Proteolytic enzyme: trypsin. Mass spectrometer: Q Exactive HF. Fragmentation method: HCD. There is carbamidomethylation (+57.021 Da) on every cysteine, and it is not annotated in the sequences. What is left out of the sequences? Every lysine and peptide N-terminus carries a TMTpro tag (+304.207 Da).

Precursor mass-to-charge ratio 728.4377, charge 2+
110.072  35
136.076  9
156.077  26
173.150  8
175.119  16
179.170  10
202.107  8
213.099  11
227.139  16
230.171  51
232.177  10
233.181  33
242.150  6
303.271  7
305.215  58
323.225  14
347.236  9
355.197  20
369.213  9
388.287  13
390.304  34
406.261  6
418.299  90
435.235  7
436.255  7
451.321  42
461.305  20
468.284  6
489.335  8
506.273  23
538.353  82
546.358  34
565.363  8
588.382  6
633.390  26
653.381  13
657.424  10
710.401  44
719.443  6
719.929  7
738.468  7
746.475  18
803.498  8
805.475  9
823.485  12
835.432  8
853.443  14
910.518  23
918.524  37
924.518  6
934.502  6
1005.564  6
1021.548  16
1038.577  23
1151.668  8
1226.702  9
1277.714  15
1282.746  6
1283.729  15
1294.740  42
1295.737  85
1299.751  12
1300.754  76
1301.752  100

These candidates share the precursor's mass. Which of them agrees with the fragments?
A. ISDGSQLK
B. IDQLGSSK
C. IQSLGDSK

Best fit: C
Matched b and y ions stand at 4 for A, 6 for B and 14 for C.

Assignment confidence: almost certain
Explained peaks: 305.215 [tag ion], 390.304 [a(1)], 418.299 [b(1)], 451.321 [y(1)], 538.353 [y(2)], 546.358 [b(2)], 633.390 [b(3)], 653.381 [y(3)], 710.401 [y(4)], 719.929 [parent-NH3²⁺], 746.475 [b(4)], 803.498 [b(5)], 805.475 [y(5)-H2O], 823.485 [y(5)], 910.518 [y(6)], 918.524 [b(6)], 1005.564 [b(7)], 1021.548 [y(7)-NH3], 1038.577 [y(7)]